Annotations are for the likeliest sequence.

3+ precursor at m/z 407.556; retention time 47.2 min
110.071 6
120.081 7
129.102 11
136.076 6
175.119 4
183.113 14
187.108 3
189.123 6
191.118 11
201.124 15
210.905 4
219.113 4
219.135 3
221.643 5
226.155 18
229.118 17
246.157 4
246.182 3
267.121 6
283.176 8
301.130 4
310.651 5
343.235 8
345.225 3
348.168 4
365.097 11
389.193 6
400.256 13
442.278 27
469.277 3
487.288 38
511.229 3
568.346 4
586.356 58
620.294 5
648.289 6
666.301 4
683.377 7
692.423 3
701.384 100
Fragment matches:
y1 +R	175.12
y2 +A	246.16
y3 +V	345.23
y4 +P	442.28
y4^2	221.64
y6 +HL	692.42
b2 +EV	229.12
b5 +HYH	666.30
b3-H2O	348.17
b4-H2O	511.23
b5-H2O	648.29
a2	201.12
Imm-H	110.07
Imm-Y	136.08
Possible identities:
1. EVHYHLPVAR	99%
Mods: none
Molecular formula: C56H85N17O14
Calculated mass: 1219.6462 Da
Share of listed intensity explained: 23%
Backbone bonds with an ion: 7 of 9
Organism: Homo sapiens
Neutral mass: 1219.646 Da

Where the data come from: In terms of species, the sample is from Homo sapiens. Recorded for this sample: material: primary tumor tissue (colon); clinical group: colorectal adenocarcinoma; extract: HLA class I peptides (W6/32 immunoprecipitation). Sample preparation did not include digestion with a protease. Note that the instrument was Orbitrap Ascend.